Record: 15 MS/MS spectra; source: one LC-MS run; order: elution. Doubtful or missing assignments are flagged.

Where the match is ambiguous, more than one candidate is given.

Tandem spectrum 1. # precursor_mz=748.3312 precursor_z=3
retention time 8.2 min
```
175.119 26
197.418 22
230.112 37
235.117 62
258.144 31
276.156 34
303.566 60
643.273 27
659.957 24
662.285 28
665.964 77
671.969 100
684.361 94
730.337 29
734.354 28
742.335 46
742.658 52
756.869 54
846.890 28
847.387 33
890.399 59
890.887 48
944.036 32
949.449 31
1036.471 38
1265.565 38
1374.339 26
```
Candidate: NDPHSGPGSATGESSQNSKEEK, 90%
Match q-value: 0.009
Interpreted peaks: 230.11 internal ATG; 258.14 y2-H2O; 276.16 y2; 671.97 y20 3+; 734.35 y6; 742.34 precursor-H2O 3+; 742.66 precursor-NH3 3+; 846.89 y17 2+; 847.39 y17 2+ iso1; 890.40 y18 2+; 949.45 y8; 1036.47 y9

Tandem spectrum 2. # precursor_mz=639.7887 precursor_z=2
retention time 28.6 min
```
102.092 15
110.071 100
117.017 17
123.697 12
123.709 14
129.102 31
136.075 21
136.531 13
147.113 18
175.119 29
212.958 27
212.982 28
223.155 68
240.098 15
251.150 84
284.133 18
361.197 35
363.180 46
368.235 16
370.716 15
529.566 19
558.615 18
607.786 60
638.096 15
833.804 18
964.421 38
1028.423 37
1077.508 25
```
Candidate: HLQQM(+15.99)FDMGR, 90%
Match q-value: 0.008
Interpreted peaks: 110.07 imm H; 175.12 y1; 223.16 a2; 251.15 b2; 361.20 b3-H2O; 363.18 y3; 1028.42 y8; 1077.51 y9-CH4SO

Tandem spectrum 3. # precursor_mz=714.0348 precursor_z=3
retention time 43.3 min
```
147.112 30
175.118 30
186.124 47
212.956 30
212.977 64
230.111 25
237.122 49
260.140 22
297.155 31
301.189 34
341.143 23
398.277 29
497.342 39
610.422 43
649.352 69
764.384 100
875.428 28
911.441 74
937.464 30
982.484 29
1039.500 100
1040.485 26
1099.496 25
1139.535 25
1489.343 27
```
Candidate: KVAVVLM(+15.99)DTQGAFDSQSTVK, 90%
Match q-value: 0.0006
Interpreted peaks: 147.11 y1; 230.11 internal TQ; 398.28 b4; 497.34 b5; 610.42 b6; 649.35 y6; 764.38 y7; 911.44 y8; 982.48 y9; 1039.50 y10

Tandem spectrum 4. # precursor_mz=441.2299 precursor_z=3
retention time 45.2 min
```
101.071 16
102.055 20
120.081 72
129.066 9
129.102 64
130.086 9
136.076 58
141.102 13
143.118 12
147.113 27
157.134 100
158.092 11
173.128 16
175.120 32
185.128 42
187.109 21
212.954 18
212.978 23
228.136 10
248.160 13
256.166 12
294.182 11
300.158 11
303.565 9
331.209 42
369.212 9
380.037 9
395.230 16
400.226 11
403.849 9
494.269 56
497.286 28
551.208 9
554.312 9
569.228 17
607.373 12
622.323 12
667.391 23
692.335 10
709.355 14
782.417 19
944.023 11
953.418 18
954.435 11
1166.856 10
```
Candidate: ALALDESQYGVR, 99%
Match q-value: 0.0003
Interpreted peaks: 101.07 imm Q; 102.06 imm E; 136.08 imm Y; 157.13 a2; 158.09 y1-NH3; 175.12 y1; 185.13 b2; 256.17 b3; 331.21 y3; 494.27 y4; 622.32 y5; 692.34 y6-NH3; 709.36 y6; 953.42 y8

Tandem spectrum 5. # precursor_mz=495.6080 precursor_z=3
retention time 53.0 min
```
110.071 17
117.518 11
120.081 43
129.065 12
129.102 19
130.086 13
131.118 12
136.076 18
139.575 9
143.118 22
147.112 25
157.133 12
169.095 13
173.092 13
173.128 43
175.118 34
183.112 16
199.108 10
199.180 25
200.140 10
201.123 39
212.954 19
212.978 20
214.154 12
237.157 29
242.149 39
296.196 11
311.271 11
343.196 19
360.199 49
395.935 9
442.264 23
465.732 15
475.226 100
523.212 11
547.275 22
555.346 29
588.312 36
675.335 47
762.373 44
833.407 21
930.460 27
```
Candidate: VTLQIPASSLDANR, 99%
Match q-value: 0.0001
Interpreted peaks: 169.10 internal PA; 173.13 a2; 175.12 y1; 183.11 b2-H2O; 201.12 b2; 214.15 internal LQ-CO; 242.15 internal LQ; 296.20 b3-H2O; 343.20 internal TLQ; 360.20 y3; 442.26 b4; 465.73 y9 2+; 475.23 y4; 555.35 b5; 588.31 y5; 675.34 y6; 762.37 y7; 833.41 y8; 930.46 y9

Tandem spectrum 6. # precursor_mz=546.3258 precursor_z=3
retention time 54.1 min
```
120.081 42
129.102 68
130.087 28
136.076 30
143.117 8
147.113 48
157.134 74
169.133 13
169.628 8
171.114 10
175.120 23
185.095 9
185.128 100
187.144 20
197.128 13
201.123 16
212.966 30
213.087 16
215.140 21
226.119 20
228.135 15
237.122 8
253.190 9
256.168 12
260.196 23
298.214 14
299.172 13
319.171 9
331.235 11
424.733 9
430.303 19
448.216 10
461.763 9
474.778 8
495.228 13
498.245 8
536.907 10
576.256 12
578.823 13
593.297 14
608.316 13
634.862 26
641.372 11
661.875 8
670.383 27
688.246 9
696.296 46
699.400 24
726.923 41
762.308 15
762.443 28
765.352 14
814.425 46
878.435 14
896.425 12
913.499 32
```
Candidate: IALALNKVDGPDVALK, 99%
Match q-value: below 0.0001
Interpreted peaks: 129.10 y1-H2O; 130.09 y1-NH3; 143.12 internal VA-CO; 147.11 y1; 157.13 a2; 171.11 internal VA; 185.13 b2; 213.09 internal PD; 228.14 internal LN; 260.20 y2; 298.21 b3; 299.17 internal ALN; 331.24 y3; 430.30 y4; 634.86 y12 2+; 661.88 y13-NH3 2+; 670.38 y13 2+; 699.40 y7; 726.92 y14 2+; 762.44 y15 2+; 814.43 y8; 913.50 y9

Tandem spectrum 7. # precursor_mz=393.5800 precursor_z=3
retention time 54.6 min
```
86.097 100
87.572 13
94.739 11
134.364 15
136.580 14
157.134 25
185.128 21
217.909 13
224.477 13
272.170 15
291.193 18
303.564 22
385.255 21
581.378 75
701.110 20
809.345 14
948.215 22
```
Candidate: ALATQLPVLPR, 90%
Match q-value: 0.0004
Interpreted peaks: 86.10 imm L/I; 157.13 a2; 185.13 b2; 272.17 y2; 291.19 y5 2+; 385.26 y3; 581.38 y5

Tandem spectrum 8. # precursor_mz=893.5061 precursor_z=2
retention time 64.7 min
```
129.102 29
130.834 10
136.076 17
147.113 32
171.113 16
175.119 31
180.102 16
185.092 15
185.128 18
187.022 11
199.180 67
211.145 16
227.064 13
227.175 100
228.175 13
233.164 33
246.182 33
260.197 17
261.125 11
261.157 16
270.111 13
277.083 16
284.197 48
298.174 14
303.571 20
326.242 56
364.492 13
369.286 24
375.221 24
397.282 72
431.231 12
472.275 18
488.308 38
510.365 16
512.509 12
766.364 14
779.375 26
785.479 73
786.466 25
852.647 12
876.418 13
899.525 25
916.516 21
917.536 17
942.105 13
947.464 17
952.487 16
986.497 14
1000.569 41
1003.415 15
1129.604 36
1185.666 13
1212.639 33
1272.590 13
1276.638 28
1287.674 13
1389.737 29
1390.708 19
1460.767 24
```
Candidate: IIVAIM(+15.99)ETNPSILEVK, 99%
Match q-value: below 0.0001
Interpreted peaks: 129.10 y1-H2O; 147.11 y1; 171.11 internal VA; 185.09 internal PS; 185.13 internal AI; 199.18 a2; 227.18 b2; 246.18 y2; 261.13 internal IM(+15.99); 277.08 internal M(+15.99)E; 284.20 internal IVA; 298.17 internal PSI; 326.24 b3; 369.29 a4; 375.22 y3; 397.28 b4; 431.23 internal VAIM(+15.99); 488.31 y4; 510.37 b5; 785.48 y7; 899.53 y8; 1000.57 y9; 1129.60 y10; 1276.64 y11; 1389.74 y12; 1460.77 y13

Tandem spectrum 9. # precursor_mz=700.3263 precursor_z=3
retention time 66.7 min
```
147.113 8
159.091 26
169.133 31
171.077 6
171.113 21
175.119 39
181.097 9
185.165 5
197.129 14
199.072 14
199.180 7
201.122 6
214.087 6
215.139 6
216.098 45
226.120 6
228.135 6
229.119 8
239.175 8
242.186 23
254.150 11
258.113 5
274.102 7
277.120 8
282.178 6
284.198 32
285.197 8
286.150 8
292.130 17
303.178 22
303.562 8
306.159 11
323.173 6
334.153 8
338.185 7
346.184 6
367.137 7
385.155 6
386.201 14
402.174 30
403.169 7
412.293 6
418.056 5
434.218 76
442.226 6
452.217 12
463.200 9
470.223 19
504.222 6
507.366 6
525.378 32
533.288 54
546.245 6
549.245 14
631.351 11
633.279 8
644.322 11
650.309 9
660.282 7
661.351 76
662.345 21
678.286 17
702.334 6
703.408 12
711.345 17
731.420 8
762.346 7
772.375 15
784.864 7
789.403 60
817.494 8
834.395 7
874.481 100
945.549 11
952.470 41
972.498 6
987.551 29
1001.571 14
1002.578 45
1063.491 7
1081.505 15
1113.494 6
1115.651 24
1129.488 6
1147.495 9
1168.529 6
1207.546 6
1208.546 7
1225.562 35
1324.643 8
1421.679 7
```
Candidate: TNWFEPVGSEYQQVMQR, 99%
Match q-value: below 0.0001
Interpreted peaks: 159.09 imm W; 169.13 internal PV-CO; 175.12 y1; 197.13 internal PV; 199.07 b2-NH3; 216.10 b2; 228.14 internal QV; 254.15 internal PVG; 274.10 internal GSE; 277.12 internal FE; 286.15 y2-NH3; 292.13 internal YQ; 303.18 y2; 306.16 internal WF-CO; 334.15 internal WF; 385.16 b3-NH3; 402.17 b3; 434.22 y3; 463.20 internal WFE; 470.22 internal PVGSE; 533.29 y4; 549.25 b4; 644.32 y5-NH3; 660.28 b5-H2O; 661.35 y5; 678.29 b5; 702.33 y12-H2O 2+; 711.35 y12 2+; 772.38 y6-NH3; 789.40 y6; 952.47 y7; 1063.49 y8-H2O; 1081.51 y8; 1129.49 b10-H2O; 1147.50 b10; 1168.53 y9; 1207.55 y10-H2O; 1208.55 y10-NH3; 1225.56 y10; 1324.64 y11; 1421.68 y12

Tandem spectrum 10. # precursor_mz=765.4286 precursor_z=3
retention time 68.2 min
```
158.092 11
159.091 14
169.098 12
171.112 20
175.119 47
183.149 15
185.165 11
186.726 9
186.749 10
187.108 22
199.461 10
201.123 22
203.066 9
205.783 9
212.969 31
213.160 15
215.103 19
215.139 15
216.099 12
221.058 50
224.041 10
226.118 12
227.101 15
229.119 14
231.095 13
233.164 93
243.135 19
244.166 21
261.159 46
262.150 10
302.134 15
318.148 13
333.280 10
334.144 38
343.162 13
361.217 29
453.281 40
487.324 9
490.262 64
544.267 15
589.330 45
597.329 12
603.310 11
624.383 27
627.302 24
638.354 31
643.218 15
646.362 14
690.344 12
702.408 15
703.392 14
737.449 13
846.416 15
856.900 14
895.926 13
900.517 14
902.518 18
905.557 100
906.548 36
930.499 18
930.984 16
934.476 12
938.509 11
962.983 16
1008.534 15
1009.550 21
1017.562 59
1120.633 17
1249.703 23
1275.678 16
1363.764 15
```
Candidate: IFTEALEKLESQPAIHQVLK, 90%
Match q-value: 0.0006
Interpreted peaks: 233.16 a2; 244.17 y4 2+; 261.16 b2; 302.13 internal TEA; 453.28 y8 2+; 487.32 y4; 624.38 y5; 646.36 internal PAIHQV; 902.52 y16 2+; 905.56 y8; 1017.56 y18 2+; 1120.63 y10; 1249.70 y11

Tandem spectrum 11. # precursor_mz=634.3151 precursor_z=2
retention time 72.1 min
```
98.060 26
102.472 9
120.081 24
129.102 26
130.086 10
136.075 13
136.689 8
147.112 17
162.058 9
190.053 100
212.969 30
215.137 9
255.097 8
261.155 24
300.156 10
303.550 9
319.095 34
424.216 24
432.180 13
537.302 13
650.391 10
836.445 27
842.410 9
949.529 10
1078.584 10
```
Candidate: (+42.01)-M(+15.99)ELGELLYNK, 99%
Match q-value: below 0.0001
Interpreted peaks: 129.10 y1-H2O; 130.09 y1-NH3; 136.08 imm Y; 147.11 y1; 162.06 a1; 190.05 b1; 255.10 b2-CH4SO; 261.16 y2; 300.16 internal ELG; 319.10 b2; 424.22 y3; 432.18 b3; 537.30 y4; 650.39 y5; 836.45 y7; 949.53 y8; 1078.58 y9

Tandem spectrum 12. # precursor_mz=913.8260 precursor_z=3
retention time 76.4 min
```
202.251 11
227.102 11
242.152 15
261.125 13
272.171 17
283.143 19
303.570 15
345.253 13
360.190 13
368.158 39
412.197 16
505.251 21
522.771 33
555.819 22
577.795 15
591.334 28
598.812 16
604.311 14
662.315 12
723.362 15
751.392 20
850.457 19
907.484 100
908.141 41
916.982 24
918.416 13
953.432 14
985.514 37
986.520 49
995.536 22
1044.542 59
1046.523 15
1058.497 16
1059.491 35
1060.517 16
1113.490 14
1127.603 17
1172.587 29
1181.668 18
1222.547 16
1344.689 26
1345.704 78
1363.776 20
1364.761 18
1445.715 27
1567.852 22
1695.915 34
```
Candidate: RPVGVPLVYEALSWQHGVFVGAAMR, 90%
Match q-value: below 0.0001
Interpreted peaks: 505.25 y5; 522.77 y10 2+; 555.82 b10 2+; 591.33 b11 2+; 723.36 y13 2+; 751.39 y7; 850.46 y8; 907.48 y9; 908.14 precursor-NH3 3+; 916.98 b16 2+; 986.52 b18-NH3 2+; 1044.54 y10; 1172.59 y11; 1181.67 b11; 1363.78 b13-H2O; 1364.76 b13-NH3; 1445.72 y13; 1567.85 b14; 1695.92 b15

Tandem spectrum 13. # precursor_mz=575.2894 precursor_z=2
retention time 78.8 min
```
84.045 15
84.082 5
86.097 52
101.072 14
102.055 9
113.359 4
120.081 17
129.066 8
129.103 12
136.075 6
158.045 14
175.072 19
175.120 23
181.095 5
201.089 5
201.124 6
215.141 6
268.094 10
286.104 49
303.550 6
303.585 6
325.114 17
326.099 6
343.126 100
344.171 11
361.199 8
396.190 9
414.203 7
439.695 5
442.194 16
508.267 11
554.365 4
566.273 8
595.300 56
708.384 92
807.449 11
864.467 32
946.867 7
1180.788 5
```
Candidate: (+42.01)-GDAGREAYLR, 40%
Interpreted peaks: 84.05 imm E-H2O; 86.10 imm L/I; 101.07 internal AG-CO; 102.06 imm E; 129.07 internal AG; 136.08 imm Y; 175.12 y1; 201.09 internal EA; 268.09 b3-H2O; 286.10 b3; 325.11 b4-H2O; 343.13 b4; 807.45 y6; 864.47 y7

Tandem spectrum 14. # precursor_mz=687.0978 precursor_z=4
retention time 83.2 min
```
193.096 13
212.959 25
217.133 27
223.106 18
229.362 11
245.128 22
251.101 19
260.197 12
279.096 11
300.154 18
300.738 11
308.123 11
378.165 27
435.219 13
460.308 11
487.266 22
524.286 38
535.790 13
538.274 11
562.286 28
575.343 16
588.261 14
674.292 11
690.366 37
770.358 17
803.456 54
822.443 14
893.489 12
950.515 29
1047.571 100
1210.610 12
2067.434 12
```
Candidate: AIDYVIFATGYSYAYPFLDDSIIK, 90%
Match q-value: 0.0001
Interpreted peaks: 217.13 internal PF-CO; 223.11 internal YS-CO; 245.13 internal PF; 251.10 internal YS; 260.20 y2; 279.10 internal DY; 300.15 b3; 308.12 internal GYS; 378.17 internal DYV; 460.31 y4; 524.29 y9 2+; 562.29 b5; 575.34 y5; 690.37 y6; 803.46 y7; 822.44 b7; 893.49 b8; 950.52 y8; 1047.57 y9

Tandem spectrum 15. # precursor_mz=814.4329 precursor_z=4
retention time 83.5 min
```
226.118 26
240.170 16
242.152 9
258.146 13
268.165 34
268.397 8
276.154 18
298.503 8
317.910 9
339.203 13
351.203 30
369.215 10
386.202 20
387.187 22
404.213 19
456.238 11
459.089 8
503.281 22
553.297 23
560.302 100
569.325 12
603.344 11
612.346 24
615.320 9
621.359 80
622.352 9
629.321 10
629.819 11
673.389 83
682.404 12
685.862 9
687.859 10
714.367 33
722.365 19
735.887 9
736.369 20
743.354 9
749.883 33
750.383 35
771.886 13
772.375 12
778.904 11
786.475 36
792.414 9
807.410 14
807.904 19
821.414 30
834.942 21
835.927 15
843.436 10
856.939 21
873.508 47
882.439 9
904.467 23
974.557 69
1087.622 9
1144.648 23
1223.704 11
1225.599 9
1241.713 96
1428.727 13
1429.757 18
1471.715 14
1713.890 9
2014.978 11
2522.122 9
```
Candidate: VDPQLVDGHLSYFLGAIGMPGLTSLIGVQEK, 99%
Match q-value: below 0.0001
Interpreted peaks: 226.12 internal PQ; 242.15 internal QL; 258.15 y2-H2O; 268.17 internal PGL; 276.15 y2; 339.20 internal PQL; 369.22 internal PGLT; 386.20 y3-H2O; 387.19 y3-NH3; 404.21 y3; 503.28 y4; 553.30 b5; 560.30 y5; 569.33 internal PGLTSL; 612.35 y12-H2O 2+; 621.36 y12 2+; 673.39 y6; 736.37 b13 2+; 786.48 y7; 821.41 b15 2+; 856.94 b16 2+; 873.51 y8; 904.47 b17-H2O 2+; 974.56 y9; 1087.62 y10; 1144.65 y11; 1223.70 y12-H2O; 1241.71 y12; 1429.76 y14; 1471.72 b13

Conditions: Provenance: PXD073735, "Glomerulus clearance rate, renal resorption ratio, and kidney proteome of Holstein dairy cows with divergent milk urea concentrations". Source species: Bos taurus. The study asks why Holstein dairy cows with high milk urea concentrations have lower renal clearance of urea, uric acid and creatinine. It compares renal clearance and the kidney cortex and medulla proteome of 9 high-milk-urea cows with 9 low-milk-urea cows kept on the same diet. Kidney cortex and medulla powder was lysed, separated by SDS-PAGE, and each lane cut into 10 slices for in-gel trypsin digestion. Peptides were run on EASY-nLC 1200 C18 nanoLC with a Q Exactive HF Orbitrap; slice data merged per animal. Sample conditions: strain: German Holstein; material: kidney cortex and medulla; medium: total mixed ration, 15% crude protein. Digested with trypsin. MS used: Q Exactive HF.